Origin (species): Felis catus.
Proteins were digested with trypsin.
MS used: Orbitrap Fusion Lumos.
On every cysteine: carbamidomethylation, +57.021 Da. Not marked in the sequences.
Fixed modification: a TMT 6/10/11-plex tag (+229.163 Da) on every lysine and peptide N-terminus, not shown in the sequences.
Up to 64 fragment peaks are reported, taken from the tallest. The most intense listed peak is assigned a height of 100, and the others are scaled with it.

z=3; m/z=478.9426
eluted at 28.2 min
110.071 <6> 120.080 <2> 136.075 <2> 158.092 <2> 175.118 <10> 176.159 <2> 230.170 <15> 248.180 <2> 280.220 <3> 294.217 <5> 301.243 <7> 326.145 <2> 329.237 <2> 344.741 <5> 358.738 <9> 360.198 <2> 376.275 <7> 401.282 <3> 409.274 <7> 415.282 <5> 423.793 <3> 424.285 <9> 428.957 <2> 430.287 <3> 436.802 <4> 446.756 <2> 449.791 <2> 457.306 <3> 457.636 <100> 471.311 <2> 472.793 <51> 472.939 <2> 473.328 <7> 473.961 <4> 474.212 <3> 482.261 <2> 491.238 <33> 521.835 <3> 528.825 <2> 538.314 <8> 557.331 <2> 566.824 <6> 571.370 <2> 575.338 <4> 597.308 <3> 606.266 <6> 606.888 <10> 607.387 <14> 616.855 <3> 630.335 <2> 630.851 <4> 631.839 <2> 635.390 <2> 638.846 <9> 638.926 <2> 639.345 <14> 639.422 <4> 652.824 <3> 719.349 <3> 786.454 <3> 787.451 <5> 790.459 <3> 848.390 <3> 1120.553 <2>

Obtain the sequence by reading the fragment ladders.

Precursor m/z 478.9426 at 3+ works out to 1433.806 Da neutral mass.

Series: y; read from: C-terminus; start: water plus a proton (19.018):
y1 175.118: +156.100 = R
y3 360.198: +185.080 = possibly A + N, or G + Q
y4 491.238: +131.040 = M
y5 606.266: +115.028 = perhaps D
y6 719.349: +113.083 = L/I
y7 848.390: +129.041 = E
What is left from the last y ion to MH+: 586.42 = K(+229.16) with the terminal +229.16

Combined: KEL(115.028 Da)M(185.080 Da)R. These steps give only the mass of each gap. Leu and Ile weigh the same, so both are written L.

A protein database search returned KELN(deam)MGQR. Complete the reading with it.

The gap of 115.028 is N(deam), calculated 115.027.
The gap of 185.080 is GQ, calculated 185.080.
Its calculated mass is 1433.807 Da, and the precursor gives 1433.806.

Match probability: 99%
Assignments: y1 (175.118), y3 (360.198), y4 (491.238), y5 (606.266), y6 (719.349), y7 (848.390), b1 2+ (294.217), b2 2+ (358.738), b3 2+ (415.282), b4 2+ (472.793), b5 2+ (538.314), b6 2+ (566.824), b7 2+ (630.851), y1-NH3 (158.092), y4-NH3 (474.212), p-H2O 3+ (472.939), whole tag (230.170)